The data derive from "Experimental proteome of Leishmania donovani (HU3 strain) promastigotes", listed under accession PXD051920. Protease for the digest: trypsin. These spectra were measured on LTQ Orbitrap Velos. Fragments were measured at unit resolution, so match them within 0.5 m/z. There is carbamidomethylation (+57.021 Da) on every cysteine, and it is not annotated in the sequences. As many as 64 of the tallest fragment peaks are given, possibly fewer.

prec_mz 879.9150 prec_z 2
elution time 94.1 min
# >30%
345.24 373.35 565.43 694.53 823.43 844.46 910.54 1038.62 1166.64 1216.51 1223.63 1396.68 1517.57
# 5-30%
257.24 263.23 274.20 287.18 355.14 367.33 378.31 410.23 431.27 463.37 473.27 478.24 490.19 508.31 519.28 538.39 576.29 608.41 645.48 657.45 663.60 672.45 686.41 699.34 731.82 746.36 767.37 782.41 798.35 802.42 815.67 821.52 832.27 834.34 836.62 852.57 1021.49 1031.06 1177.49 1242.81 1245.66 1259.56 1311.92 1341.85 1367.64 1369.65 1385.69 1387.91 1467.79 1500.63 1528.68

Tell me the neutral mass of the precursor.
1757.815 Da, i.e. (m/z − 1.00728) × 2.

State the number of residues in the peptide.
15 residues in total.

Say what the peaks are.
y2 (274.20) | y4 (508.31) | y5 (565.43) | y6 (694.53) | y7 (823.43) | y8 (910.54) | y9 (1038.62) | y10 (1166.64) | y11 (1223.63) | y13 (1517.57) | b3 (373.35) | y2-NH3 (257.24) | y9-NH3 (1021.49) | y12-NH3 (1369.65) | y13-NH3 (1500.63) | b3-H2O (355.14) | b4-NH3 (519.28) | b5-NH3 (576.29) | b10-NH3 (1177.49) | b12-H2O (1396.68) | b13-H2O (1467.79) | y3 or a3 (345.24)

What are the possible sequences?
#1 QLMYGQQSEEGYAVR (firm)

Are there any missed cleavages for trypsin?
There are none.